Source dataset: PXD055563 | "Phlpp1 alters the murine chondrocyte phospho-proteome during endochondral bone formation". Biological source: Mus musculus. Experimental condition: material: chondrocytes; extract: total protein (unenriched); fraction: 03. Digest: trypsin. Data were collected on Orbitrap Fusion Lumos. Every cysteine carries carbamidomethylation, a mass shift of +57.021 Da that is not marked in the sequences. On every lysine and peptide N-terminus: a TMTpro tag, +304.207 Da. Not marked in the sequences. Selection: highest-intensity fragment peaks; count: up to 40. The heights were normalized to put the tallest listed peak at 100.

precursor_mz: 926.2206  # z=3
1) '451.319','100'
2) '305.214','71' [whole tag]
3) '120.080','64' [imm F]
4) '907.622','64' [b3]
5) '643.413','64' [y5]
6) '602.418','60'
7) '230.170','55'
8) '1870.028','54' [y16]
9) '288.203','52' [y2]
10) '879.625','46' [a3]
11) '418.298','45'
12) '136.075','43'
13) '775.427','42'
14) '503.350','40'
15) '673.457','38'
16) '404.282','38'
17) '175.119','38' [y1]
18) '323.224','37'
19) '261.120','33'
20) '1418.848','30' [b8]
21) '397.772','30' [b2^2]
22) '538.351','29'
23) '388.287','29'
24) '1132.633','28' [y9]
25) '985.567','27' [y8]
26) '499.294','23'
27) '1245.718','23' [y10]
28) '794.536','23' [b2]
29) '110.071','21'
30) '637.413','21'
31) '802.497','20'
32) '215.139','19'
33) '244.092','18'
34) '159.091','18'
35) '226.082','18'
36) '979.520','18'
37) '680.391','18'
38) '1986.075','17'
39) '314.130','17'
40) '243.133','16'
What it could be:
* GKIPPESTLIFNIDLLEIR (very strong, 99%)
Theoretical neutral mass: 2775.6395 Da | Precursor mass error: +0.2 ppm | Intensity explained: 43% | Cleavages seen: 9 of 18 | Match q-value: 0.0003 | Protein: Peptidyl-prolyl cis-trans isomerase FKBP14 (Fkbp14, P59024) | Position in protein: 117-135 | Protein's organism: Mus musculus | Observed mass: 2775.640 Da | Order taken from the database: G1-K2, P4-T8, N12-D14, L15-E17